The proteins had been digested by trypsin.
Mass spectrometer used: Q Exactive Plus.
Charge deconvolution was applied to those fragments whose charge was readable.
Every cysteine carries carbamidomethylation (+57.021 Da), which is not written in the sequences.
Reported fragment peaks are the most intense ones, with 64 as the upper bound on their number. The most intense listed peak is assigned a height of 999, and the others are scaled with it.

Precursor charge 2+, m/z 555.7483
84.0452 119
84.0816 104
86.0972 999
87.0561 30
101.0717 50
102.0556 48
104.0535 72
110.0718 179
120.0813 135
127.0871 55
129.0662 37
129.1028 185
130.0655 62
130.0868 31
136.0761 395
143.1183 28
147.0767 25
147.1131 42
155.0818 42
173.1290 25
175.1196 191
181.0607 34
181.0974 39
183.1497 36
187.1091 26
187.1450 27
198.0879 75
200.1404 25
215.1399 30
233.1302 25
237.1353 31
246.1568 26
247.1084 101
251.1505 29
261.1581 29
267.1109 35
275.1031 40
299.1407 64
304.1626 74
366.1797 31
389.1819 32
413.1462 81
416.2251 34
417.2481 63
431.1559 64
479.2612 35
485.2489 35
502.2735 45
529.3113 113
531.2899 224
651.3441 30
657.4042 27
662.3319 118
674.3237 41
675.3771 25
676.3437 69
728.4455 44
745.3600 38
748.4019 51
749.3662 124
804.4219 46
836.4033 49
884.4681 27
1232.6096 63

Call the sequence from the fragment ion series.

Neutral mass 1109.482 Da (precursor m/z 555.7483, 2+).

y series, C-terminal residue first, counted from water plus a proton (19.018):
y1 175.1196: +156.1018 = R
y2 304.1626: +129.0430 = E
y3 417.2481: +113.0855 = L/I
y4 531.2899: +114.0418 = N
y5 662.3319: +131.0420 = M
y6 749.3662: +87.0343 = S
y7 836.4033: +87.0371 = S
Gap from the last y ion to MH+: 274.09 = a gap, perhaps C(+57.02) + N

These steps get as far as <gap 274.09>SSMNLER, leaving the gaps open. L = Leu or Ile.

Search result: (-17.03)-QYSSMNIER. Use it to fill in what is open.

274.09 = (-17.03)-QY (calculated 274.095)
Its calculated mass is 1109.481 Da, and the precursor gives 1109.482.

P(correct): 99%
Matched peaks: a1 at 84.0452; immonium L/I at 86.0972; immonium N at 87.0561; immonium Q at 101.0717; immonium E at 102.0556; immonium M at 104.0535; immonium Y at 136.0761; y1 at 175.1196; a2 at 247.1084; b2 at 275.1031; y2 at 304.1626; y6-H2O^2 at 366.1797; y3 at 417.2481; b4-H2O at 431.1559; y4 at 531.2899; y5 at 662.3319; y6 at 749.3662; y7 at 836.4033